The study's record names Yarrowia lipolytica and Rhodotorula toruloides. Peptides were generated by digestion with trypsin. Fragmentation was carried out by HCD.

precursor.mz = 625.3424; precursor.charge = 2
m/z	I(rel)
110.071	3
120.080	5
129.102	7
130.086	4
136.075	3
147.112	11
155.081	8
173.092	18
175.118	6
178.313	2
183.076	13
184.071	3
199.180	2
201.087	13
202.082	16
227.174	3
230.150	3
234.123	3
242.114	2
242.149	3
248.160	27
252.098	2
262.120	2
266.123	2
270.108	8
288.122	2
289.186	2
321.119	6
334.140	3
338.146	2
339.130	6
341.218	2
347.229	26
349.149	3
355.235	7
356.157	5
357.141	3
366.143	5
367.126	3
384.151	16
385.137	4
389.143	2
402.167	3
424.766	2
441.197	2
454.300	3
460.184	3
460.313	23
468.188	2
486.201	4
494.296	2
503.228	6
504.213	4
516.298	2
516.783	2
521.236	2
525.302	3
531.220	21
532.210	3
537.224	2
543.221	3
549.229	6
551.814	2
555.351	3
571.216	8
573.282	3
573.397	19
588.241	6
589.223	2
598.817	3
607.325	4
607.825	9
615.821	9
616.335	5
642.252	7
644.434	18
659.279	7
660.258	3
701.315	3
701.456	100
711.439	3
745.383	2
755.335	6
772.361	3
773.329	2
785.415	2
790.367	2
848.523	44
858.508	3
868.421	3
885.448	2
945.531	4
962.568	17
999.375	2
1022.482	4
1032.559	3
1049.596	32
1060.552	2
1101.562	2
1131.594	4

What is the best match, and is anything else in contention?
EASNFGAIIVTK (firm)

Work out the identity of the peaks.
147.112 (y1) | 248.160 (y2) | 347.229 (y3) | 460.313 (y4) | 573.397 (y5) | 644.434 (y6) | 701.456 (y7) | 848.523 (y8) | 424.766 (y8^2+) | 962.568 (y9) | 1049.596 (y10) | 525.302 (y10^2+) | 201.087 (b2) | 288.122 (b3) | 402.167 (b4) | 549.229 (b5) | 790.367 (b8) | 129.102 (y1-H2O) | 130.086 (y1-NH3) | 230.150 (y2-H2O) | 945.531 (y9-NH3) | 516.298 (y10-H2O^2+) | 551.814 (y11-H2O^2+) | 183.076 (b2-H2O) | 270.108 (b3-H2O) | 384.151 (b4-H2O) | 385.137 (b4-NH3) | 531.220 (b5-H2O) | 532.210 (b5-NH3) | 588.241 (b6-H2O) | 589.223 (b6-NH3) | 659.279 (b7-H2O) | 660.258 (b7-NH3) | 772.361 (b8-H2O) | 885.448 (b9-H2O) | 173.092 (a2) | 521.236 (a5) | 616.335 (precursor-H2O^2+) | 184.071 (SN-H2O internal) | 199.180 (II-CO internal) | 202.082 (SN internal) | 227.174 (II internal) | 234.123 (NF-CO internal) | 242.149 (GAI internal) | 262.120 (NF internal) | 349.149 (SNF internal) | 355.235 (GAII internal) | 120.080 (Imm-F)

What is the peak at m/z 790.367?
Ion b8 is the peak at m/z 790.367: the first 8 residues (EASNFGAI), charge 1+.

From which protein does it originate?
signal-recognition-particle GTPase (FGENESH: predicted gene_3.628, A0A0K3CGN9, Rhodotorula toruloides), residues 253 to 264; number of other genes with the same peptide: 2.